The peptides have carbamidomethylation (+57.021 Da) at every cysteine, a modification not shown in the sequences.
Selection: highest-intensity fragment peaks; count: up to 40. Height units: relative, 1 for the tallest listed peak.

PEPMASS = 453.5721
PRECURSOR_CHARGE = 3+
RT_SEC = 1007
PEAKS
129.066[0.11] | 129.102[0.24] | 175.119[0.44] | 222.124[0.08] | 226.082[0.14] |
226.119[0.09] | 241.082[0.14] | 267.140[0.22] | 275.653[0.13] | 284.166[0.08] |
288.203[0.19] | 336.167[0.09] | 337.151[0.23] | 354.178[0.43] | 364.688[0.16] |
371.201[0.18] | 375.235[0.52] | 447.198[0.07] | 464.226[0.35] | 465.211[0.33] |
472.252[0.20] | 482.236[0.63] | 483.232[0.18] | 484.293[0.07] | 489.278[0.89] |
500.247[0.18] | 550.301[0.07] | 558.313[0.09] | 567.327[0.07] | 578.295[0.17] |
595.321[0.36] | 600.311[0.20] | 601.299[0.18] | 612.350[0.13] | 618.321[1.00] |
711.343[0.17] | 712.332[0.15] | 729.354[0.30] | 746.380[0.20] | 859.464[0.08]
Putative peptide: ENKQLQENSLR, 99%
Share of listed intensity explained: 67%
Precursor neutral mass: 1357.694 Da
Residues the ladder does not order: E1-N2, K3-Q4
Peak labels: 175.12 -> y1, 288.20 -> y2, 375.24 -> y3, 489.28 -> y4, 618.32 -> y5, 746.38 -> y6, 859.46 -> y7, 558.31 -> y9++, 500.25 -> b4, 371.20 -> b6++, 472.25 -> y4-NH3, 600.31 -> y5-H2O, 601.30 -> y5-NH3, 729.35 -> y6-NH3, 364.69 -> y6-H2O++, 226.08 -> b2-H2O, 354.18 -> b3-H2O, 482.24 -> b4-H2O, 595.32 -> b5-H2O

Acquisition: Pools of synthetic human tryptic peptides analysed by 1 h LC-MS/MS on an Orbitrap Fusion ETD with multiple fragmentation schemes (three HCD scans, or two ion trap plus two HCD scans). Conditions of this sample: run type: standard. Fragmentation technique: HCD. The sample consists of synthetic peptides.